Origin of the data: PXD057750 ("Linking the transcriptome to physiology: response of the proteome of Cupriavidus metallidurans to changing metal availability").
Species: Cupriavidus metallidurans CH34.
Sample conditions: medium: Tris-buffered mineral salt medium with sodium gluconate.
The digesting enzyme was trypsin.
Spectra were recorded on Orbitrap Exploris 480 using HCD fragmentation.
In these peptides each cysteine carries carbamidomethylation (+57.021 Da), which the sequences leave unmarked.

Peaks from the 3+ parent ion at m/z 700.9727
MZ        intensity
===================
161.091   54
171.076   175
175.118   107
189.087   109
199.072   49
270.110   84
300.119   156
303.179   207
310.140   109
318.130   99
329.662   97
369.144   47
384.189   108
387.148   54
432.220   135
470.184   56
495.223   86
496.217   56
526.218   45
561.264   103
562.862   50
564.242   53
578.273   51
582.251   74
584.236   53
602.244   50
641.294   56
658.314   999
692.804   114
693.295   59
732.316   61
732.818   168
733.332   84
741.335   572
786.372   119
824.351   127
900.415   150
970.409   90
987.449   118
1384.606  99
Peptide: STESTNPPDGQSNQPEEQR
Match probability: 0.99
Backbone bonds with an ion: 12 of 18; Measured neutral mass: 2099.896 Da
Ions assigned: 161.09 a2, 171.08 b2-H2O, 175.12 y1, 189.09 b2, 270.11 internal-PDG, 300.12 b3-H2O, 303.18 y2, 310.14 internal-PPD, 318.13 b3, 329.66 y5^2, 387.15 b4-H2O, 432.22 y3, 495.22 internal-PPDGQ, 561.26 y4, 582.25 internal-PPDGQS, 602.24 b6-H2O, 641.29 y5-NH3, 658.31 y5, 692.80 y12^2, 732.82 y13-NH3^2, 741.34 y13^2, 786.37 y6, 900.42 y7, 987.45 y8, 1384.61 y12